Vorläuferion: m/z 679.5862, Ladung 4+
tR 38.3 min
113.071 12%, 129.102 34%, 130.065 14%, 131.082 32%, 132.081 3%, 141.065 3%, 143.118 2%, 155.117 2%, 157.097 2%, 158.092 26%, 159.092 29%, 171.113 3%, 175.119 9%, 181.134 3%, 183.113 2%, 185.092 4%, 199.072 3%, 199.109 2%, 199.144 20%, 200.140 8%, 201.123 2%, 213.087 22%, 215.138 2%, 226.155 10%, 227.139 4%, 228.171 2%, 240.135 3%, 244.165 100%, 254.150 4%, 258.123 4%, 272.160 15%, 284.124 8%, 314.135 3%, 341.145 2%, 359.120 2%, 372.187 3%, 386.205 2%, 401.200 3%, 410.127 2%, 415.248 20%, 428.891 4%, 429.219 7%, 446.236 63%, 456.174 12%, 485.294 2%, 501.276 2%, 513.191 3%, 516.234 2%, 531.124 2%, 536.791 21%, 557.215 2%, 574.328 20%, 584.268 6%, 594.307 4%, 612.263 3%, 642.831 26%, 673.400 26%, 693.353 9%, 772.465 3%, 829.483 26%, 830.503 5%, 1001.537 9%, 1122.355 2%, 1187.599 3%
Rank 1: (cam)-TLEDNSEKWAVTPDAGDGVVKPSSR [70%]; none of these [30%]
Precursor neutral mass: 2714.316 Da
Assigned peaks:
113.071 12% <none>, 129.102 34% <int GV-28>, 130.065 14% <none>, 131.082 32% <a1>, 132.081 3% <none>, 141.065 3% <none>, 143.118 2% <int AV-28>, 155.117 2% <none>, 157.097 2% <int GV>, 158.092 26% <y1-17>, 159.092 29% <imm(W)>, 171.113 3% <int AV>, 175.119 9% <y1>, 181.134 3% <none>, 183.113 2% <int VT-18>, 185.092 4% <int PS>, 199.072 3% <none>, 199.109 2% <int TP>, 199.144 20% <int VV>, 200.140 8% <none>, 201.123 2% <int VT>, 213.087 22% <int PD>, 215.138 2% <none>, 226.155 10% <int KP>, 227.139 4% <none>, 228.171 2% <int VK>, 240.135 3% <none>, 244.165 100% <a2>, 254.150 4% <b2-18>, 258.123 4% <int WA>, 272.160 15% <b2>, 284.124 8% <int PDA>, 314.135 3% <int TPD>, 341.145 2% <int PDAG>, 359.120 2% <int EDN>, 372.187 3% <none>, 386.205 2% <none>, 401.200 3% <b3>, 410.127 2% <none>, 415.248 20% <y8^2>, 428.891 4% <y13^3>, 429.219 7% <none>, 446.236 63% <y4>, 456.174 12% <int PDAGD>, 485.294 2% <none>, 501.276 2% <y10^2>, 513.191 3% <int PDAGDG>, 516.234 2% <b4>, 531.124 2% <none>, 536.791 21% <y11^2>, 557.215 2% <none>, 574.328 20% <y5>, 584.268 6% <none>, 594.307 4% <y12^2>, 612.263 3% <b5-18>, 642.831 26% <y13^2>, 673.400 26% <y6>, 693.353 9% <y14^2>, 772.465 3% <y7>, 829.483 26% <y8>, 830.503 5% <none>, 1001.537 9% <y10>, 1122.355 2% <none>, 1187.599 3% <y12>

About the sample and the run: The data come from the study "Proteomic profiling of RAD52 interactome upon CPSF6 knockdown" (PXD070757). The sample was taken from Homo sapiens. Experimental condition: strain: HEK293T; material: cells; genotype: control shRNA; treatment: RAD52-FLAG bait; extract: anti-FLAG immunoprecipitation. Protease used: trypsin. Run on Q Exactive, fragmented with HCD.